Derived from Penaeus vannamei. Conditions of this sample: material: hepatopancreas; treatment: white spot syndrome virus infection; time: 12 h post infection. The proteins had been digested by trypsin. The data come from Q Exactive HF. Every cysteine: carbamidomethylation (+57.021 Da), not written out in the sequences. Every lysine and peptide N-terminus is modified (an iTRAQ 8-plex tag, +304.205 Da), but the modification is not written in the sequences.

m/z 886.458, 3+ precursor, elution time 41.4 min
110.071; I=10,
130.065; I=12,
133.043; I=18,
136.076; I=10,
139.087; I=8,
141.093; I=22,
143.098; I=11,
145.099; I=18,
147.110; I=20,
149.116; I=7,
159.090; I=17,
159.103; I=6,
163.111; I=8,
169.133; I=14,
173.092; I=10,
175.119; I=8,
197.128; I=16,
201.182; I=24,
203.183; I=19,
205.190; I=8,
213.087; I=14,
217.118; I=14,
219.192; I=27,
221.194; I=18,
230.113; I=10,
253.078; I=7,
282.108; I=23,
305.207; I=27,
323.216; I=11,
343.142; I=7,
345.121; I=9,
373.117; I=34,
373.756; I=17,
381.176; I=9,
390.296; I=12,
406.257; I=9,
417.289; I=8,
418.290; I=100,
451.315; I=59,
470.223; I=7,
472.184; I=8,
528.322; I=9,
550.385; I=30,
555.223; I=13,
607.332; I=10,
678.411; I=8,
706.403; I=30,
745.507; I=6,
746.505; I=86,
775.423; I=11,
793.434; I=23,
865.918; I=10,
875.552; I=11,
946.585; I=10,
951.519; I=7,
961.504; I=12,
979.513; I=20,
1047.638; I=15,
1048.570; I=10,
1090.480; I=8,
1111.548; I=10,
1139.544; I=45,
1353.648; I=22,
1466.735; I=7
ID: TSGGVSWCPDCVTAEPVVK, 0.99
Modified residues: only the fixed ones | Molecular formula: C101[13C]14H185N29[15N]2O36S2 | Calculated mass: 2656.3450 Da | Matched intensity: 44% | Bonds covered: 12 of 18 | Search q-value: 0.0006 | Species: Penaeus vannamei | Observed mass: 2656.352 Da
Identified fragments: 451.315: y_1, 550.385: y_2, 746.505: y_4, 373.756: y_4²⁺, 875.552: y_5, 946.585: y_6, 1047.638: y_7, 406.257: b_1, 607.332: b_4, 706.403: b_5, 793.434: b_6, 979.513: b_7, 1139.544: b_8, 775.423: b_6-H2O, 961.504: b_7-H2O, 678.411: a_5, 951.519: a_7, 1111.548: a_8, 373.117: int(CPD), 472.184: int(PDCV), 133.043: imm(C(cam)), 159.090: imm(W)